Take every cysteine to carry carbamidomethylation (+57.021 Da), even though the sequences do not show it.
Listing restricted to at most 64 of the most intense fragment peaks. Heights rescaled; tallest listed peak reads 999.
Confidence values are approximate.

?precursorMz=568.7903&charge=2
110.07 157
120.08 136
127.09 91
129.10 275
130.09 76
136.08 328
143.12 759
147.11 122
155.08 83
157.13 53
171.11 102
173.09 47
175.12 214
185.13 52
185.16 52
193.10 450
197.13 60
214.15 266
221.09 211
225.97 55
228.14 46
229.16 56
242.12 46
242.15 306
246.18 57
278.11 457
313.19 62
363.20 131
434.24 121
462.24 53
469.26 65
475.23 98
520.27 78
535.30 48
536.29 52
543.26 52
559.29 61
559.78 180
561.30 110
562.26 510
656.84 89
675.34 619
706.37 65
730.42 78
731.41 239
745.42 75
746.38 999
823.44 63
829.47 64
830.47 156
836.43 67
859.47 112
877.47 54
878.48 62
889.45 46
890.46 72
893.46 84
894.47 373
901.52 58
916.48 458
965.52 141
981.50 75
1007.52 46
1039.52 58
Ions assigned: {"y1+": 175.12, "y4+": 475.23, "y5+": 562.26, "y6+": 675.34, "y7+": 746.38, "y8+": 859.47, "y9+": 916.48, "b2+": 221.09, "b3+": 278.11, "b5+": 462.24, "a2+": 193.10, "a5+": 434.24, "prec-H2O++": 559.78, "int. GL-CO": 143.12, "int. LA-CO": 157.13, "int. GL": 171.11, "int. LA": 185.13, "int. GLA": 242.15, "imm. Y": 136.08}
ID: GYGLAISNGER - secure, 99%
Mods: none | Formula: C48H77N15O17 | Intensity explained: 59% | Bond coverage: 7 of 10 | Order taken from the database: G1-Y2, N8-E10

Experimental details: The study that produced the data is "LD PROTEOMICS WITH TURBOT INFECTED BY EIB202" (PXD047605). Origin (species): Scophthalmus maximus. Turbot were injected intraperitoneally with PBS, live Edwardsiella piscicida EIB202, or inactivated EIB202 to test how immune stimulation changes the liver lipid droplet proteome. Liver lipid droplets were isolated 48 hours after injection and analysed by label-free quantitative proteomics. Proteins were cut into peptides with trypsin. Spectra were recorded on Q Exactive HF using HCD fragmentation.